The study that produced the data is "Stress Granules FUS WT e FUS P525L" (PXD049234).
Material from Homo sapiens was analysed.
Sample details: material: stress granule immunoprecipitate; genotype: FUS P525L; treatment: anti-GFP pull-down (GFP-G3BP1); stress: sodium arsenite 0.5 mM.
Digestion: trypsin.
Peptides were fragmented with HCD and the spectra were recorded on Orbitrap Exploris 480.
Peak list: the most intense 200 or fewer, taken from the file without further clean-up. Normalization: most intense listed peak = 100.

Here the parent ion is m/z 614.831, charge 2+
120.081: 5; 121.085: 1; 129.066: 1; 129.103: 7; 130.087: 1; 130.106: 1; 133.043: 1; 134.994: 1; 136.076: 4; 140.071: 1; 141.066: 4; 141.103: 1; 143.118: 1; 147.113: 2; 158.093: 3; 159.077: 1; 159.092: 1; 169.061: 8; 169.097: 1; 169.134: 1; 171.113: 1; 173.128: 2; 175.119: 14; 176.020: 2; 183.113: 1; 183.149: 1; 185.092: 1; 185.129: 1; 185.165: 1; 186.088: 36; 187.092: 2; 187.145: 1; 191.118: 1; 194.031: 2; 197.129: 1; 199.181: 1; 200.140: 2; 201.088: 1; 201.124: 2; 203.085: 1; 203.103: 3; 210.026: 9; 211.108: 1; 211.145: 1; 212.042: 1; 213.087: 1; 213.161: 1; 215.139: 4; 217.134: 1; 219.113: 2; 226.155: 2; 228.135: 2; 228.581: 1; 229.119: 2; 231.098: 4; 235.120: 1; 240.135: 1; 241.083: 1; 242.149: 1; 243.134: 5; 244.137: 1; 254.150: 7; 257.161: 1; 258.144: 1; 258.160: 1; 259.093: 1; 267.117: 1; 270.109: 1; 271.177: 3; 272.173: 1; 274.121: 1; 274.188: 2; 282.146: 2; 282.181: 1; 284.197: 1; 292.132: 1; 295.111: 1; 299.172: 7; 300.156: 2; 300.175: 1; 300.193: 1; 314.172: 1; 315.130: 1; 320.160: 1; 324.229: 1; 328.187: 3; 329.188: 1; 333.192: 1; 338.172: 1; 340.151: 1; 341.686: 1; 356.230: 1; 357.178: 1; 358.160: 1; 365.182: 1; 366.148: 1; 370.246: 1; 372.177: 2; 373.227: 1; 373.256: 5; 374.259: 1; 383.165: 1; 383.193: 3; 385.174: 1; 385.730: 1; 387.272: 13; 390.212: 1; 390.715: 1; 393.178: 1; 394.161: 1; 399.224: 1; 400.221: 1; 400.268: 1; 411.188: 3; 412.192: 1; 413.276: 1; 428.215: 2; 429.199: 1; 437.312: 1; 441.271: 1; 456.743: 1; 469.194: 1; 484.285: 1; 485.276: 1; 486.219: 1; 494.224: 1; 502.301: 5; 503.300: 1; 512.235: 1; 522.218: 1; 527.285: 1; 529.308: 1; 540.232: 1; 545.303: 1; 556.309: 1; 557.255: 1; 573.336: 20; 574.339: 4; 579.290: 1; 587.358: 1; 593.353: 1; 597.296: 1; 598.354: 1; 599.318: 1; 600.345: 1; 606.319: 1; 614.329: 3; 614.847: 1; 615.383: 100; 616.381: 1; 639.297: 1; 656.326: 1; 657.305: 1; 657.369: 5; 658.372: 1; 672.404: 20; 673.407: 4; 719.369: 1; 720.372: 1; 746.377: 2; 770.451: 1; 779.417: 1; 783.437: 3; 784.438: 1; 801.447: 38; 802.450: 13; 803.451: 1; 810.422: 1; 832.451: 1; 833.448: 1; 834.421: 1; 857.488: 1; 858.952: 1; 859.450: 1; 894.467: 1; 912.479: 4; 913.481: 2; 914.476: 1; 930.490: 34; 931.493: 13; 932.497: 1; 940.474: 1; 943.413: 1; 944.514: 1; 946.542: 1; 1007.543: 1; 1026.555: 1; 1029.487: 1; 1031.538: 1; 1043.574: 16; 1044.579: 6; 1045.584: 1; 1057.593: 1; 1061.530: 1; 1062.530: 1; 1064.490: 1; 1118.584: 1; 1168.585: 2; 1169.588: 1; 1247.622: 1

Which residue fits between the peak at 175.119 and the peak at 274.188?
Observed difference: 99.069. Matching residue: valine (V). Residue mass: 99.068.

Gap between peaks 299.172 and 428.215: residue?
Gap 129.043: glutamate (E), residue mass 129.043.

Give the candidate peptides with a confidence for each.
1. ANLEEVAEVVR - 0.99

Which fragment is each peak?
175.12 is y1; 274.19 is y2; 373.26 is y3; 502.30 is y4; 573.34 is y5; 672.40 is y6; 801.45 is y7; 930.49 is y8; 1043.57 is y9; 186.09 is b2; 299.17 is b3; 428.22 is b4; 557.26 is b5; 656.33 is b6; 257.16 is y2-NH3; 356.23 is y3-NH3; 484.29 is y4-H2O; 485.28 is y4-NH3; 556.31 is y5-NH3; 783.44 is y7-H2O; 912.48 is y8-H2O; 456.74 is y8-H2O^2; 1026.56 is y9-NH3; 169.06 is b2-NH3; 282.15 is b3-NH3; 411.19 is b4-NH3; 540.23 is b5-NH3; 639.30 is b6-NH3; 158.09 is a2; 271.18 is a3; 400.22 is a4; 606.32 is parent-NH3^2; 143.12 is int VA-CO; 171.11 is int VA; 200.14 is int NL-CO; 201.09 is int AE; 201.12 is int EV-CO; 211.11 is int EV-H2O; 215.14 is int LE-CO; 228.14 is int NL; 229.12 is int EV; 241.08 is int EE-H2O; 243.13 is int LE; 259.09 is int EE; 300.16 is int EVA; 328.19 is int EVV; 340.15 is int EEV-H2O; 357.18 is int NLE; 358.16 is int EEV; 372.18 is int LEE; 399.22 is int VAEV; 429.20 is int EEVA; 486.22 is int NLEE; 187.09 is b2 M+1; 244.14 is int LE M+1; 300.18 is b3 M+1; 329.19 is int EVV M+1; 374.26 is y3 M+1; 412.19 is b4-NH3 M+1; 503.30 is y4 M+1; 574.34 is y5 M+1; 673.41 is y6 M+1; 784.44 is y7-H2O M+1; 802.45 is y7 M+1; 803.45 is y7 M+2; 913.48 is y8-H2O M+1; 931.49 is y8 M+1; 932.50 is y8 M+2; 1044.58 is y9 M+1; 1045.58 is y9 M+2
Probably mixed in: TEYMAFPKPFESSSSIGAEKPR/4 at m/z 615.55, with 231.10 is b2; 272.17 is y2; 394.16 is b3; 400.27 is y3; 529.31 is y4; 600.35 is y5; 657.37 is y6; 770.45 is y7; 857.49 is y8; 944.51 is y9; 1118.58 is y11; 1247.62 is y12